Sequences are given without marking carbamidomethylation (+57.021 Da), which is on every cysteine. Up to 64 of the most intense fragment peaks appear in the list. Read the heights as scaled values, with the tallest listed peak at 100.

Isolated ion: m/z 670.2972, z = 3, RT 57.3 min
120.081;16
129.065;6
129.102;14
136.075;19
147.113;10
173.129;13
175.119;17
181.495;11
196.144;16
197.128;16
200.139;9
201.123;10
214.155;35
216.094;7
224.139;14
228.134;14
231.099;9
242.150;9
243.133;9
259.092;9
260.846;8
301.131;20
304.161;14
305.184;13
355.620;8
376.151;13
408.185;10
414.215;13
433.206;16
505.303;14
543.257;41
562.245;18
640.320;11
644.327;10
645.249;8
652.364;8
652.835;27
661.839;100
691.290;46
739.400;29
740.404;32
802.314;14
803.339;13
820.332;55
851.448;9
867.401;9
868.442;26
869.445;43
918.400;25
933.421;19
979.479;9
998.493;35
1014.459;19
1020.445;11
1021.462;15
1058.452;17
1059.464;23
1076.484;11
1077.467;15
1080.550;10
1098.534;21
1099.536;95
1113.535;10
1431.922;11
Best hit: YHLEPYDASLEEEEER 99%
Error: -0.0 ppm
Intensity explained: 30%
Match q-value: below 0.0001
Order not fixed by the main ion series: Y1-H2, P5-D7
Marked peaks:
mz,ion
175.119,y1
304.161,y2
433.206,y3
562.245,y4
691.290,y5
820.332,y6
933.421,y7
1020.445,y8
301.131,b2
414.215,b3
543.257,b4
918.400,b7
1076.484,b9
802.314,y6-H2O
1058.452,b9-H2O
376.151,internal-PYD
136.075,imm. Y
Likely interfering peptide: QLTEESFSLGTK (2+, m/z 670.34): y1 147.113, b2 242.150, y3 305.184, y6 652.364, y7 739.400, y8 868.442, y10 1098.534

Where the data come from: The sample was sourced from Toxoplasma gondii ME49. Recorded for this sample: strain: ME49; extract: in-gel tryptic digest. Peptides were generated by digestion with trypsin. Measured on Orbitrap Eclipse.